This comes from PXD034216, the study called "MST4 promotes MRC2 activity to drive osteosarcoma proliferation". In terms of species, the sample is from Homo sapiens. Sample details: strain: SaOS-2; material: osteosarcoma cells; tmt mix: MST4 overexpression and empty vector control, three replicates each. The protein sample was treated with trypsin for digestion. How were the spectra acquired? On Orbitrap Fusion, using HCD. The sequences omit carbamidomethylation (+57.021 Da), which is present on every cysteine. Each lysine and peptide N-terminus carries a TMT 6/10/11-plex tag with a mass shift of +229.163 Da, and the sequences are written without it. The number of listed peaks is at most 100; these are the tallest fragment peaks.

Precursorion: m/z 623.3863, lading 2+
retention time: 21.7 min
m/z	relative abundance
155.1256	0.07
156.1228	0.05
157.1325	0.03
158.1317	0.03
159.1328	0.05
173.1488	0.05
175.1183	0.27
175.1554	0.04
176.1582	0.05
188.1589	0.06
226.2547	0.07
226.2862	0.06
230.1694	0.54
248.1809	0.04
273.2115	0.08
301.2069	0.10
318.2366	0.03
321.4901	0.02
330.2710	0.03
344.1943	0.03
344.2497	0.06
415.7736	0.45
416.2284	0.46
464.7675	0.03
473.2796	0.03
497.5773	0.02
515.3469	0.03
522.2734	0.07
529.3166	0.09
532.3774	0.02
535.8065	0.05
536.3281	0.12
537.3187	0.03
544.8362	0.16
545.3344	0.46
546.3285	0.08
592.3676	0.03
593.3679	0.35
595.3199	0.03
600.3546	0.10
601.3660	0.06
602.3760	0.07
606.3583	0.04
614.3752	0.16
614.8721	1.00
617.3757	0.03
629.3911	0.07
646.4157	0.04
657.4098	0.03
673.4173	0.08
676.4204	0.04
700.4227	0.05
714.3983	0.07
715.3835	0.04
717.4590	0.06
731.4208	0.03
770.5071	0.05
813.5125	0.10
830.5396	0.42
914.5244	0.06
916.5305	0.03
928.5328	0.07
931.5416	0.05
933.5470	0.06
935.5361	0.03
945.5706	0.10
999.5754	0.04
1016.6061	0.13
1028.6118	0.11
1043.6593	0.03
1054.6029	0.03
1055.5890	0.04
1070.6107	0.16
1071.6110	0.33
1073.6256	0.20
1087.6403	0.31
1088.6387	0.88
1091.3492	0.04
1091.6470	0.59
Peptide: ADLANKR, 99%
Mods: only the fixed ones; Precursor mass error: -2.1 ppm; Explained intensity: 44%; Order taken from the database: none
Ion assignments:
175.12: y1
230.17: cleaved tag
273.21: a1
301.21: b1
415.77: y5²⁺
416.23: b2
464.77: y6-NH3²⁺
473.28: y6²⁺
515.35: y2-NH3
529.32: b3
532.38: y2
536.33: b6²⁺
600.35: b4
614.38: precursor-H2O²⁺
614.87: precursor-NH3²⁺
629.39: y3-NH3
646.42: y3
700.42: y4-NH3
714.40: b5
717.46: y4
813.51: y5-NH3
830.54: y5
928.53: y6-NH3
945.57: y6